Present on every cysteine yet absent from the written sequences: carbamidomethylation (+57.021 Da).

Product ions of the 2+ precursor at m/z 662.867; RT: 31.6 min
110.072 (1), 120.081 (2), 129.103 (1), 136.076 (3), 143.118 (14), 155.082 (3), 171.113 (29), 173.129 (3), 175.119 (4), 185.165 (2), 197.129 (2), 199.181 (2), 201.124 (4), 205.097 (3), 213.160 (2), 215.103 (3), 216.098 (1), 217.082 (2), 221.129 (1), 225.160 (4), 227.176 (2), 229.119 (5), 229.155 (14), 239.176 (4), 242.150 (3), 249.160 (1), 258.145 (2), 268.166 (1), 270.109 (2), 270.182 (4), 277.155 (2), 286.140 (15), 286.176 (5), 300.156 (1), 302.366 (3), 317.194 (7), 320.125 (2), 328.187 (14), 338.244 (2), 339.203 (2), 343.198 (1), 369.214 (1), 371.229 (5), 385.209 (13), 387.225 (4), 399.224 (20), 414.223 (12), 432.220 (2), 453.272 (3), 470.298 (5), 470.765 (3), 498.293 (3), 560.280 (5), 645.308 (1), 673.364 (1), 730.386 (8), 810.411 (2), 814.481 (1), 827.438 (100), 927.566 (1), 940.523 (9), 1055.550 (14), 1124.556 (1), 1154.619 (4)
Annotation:
- 175.119: y1 +R
- 317.194: y3 +AA
- 432.220: y4 +D
- 560.280: y5 +Q
- 673.364: y6 +I
- 730.386: y7 +G
- 827.438: y8 +P
- 414.223: y8^2
- 940.523: y9 +L
- 470.765: y9^2
- 1055.550: y10 +D
- 1154.619: y11 +V
- 171.113: b2 +VA
- 270.182: b3 +V
- 385.209: b4 +D
- 498.293: b5 +L
- 810.411: y8-NH3
- 143.118: a2
- 470.298: a5
- 155.082: internal PG
- 201.124: internal DL-CO
- 215.103: internal VD
- 229.119: internal DL
- 242.150: internal IQ
- 268.166: internal LPG
- 286.140: internal AVD
- 328.187: internal VDL
- 399.224: internal AVDL
Proposed sequence: VAVDLPGIQDAAR 0.99
Mods: none
Chemical formula: C57H97N17O19
Intensity explained: 77%
Cleavages seen: 10 of 12
Protein: Protein translocase subunit SecD (secD, A0A128WSD9)
Organism: Legionella pneumophila
Measured neutral mass: 1323.719 Da
Residues the ladder does not order: V1-A2

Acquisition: The sample was prepared from Legionella pneumophila. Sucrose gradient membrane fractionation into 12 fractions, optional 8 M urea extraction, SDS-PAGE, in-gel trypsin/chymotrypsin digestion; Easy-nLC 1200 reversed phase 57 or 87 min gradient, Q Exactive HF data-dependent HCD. Proteins were cut into peptides with trypsin. Fragmentation was carried out by HCD.